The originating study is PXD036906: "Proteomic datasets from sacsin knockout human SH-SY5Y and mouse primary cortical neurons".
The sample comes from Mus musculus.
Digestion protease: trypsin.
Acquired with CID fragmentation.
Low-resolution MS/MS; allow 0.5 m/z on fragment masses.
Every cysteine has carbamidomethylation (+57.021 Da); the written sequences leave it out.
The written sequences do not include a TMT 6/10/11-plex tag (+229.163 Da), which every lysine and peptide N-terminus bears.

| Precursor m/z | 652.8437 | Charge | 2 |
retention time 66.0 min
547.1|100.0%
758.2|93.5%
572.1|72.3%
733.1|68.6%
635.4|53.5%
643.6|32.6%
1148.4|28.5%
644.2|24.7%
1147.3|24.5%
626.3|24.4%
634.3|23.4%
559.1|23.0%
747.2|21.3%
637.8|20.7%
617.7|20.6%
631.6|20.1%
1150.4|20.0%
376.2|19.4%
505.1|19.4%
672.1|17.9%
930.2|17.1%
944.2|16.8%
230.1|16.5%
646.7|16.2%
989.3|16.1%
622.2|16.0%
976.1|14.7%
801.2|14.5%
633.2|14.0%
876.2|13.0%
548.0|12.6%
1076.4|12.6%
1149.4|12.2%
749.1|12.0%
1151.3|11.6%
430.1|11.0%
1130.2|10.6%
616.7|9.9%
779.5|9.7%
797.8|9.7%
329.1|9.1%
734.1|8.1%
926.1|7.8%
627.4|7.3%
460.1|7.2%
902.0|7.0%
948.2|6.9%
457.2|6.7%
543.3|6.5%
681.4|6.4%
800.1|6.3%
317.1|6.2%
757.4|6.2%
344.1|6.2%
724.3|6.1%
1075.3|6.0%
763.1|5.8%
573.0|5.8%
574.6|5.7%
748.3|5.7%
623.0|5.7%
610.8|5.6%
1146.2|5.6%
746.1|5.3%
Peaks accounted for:
  460.1 y3+
  547.1 y4+
  733.1 y6+
  329.1 b1+
  457.2 b2+
  572.1 b3+
  758.2 b5+
  944.2 b7+
  344.1 y2-NH3+
  643.6 p-H2O++
  548.0 y4+ M+1
  573.0 b3+ M+1
  734.1 y6+ M+1
Best hit: VQDADSVWR
Estimated probability: 99%
Lower-ranked matches: none
PTMs: only the fixed ones; Formula: C54[13C]4H90N15[15N]O18; Monoisotopic mass: 1303.6724 Da; Matched intensity: 38%; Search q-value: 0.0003; Protein match: Ubiquitin carboxyl-terminal hydrolase 43 (Usp43, Q8BUM9); Taxon: Mus musculus